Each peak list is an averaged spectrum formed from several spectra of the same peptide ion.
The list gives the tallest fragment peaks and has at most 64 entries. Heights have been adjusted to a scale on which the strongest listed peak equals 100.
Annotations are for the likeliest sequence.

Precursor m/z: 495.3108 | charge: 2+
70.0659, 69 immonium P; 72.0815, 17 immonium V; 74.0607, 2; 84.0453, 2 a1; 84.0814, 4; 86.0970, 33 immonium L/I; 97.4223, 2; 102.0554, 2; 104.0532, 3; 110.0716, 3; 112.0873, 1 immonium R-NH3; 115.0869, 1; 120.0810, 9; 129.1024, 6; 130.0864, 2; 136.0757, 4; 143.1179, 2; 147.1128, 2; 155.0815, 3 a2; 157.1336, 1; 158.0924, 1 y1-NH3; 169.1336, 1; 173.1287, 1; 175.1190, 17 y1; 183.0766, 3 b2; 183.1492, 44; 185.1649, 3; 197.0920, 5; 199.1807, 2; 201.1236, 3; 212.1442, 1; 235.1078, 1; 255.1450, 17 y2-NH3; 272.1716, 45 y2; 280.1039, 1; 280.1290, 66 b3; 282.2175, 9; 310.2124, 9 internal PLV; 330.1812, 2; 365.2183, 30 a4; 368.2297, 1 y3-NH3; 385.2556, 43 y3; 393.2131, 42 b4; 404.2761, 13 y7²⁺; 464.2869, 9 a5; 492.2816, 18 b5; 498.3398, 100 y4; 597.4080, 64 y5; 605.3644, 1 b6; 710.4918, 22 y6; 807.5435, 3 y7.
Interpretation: Q[-17.0265]APLVLIPR (0.99)
Modified residues: cyclisation to pyroglutamate on Q1
Calculated monoisotopic mass: 988.6070 Da
Matched intensity: 85%
Cleavages seen: 7 of 8
Protein match: Penicillin-binding protein activator LpoA (lpoA, P45464)
Position in protein: 443-451
Organism: Escherichia coli
Order not fixed by the main ion series: Q1-A2

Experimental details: Sample species: Escherichia coli. For these spectra the fragmentation method was HCD.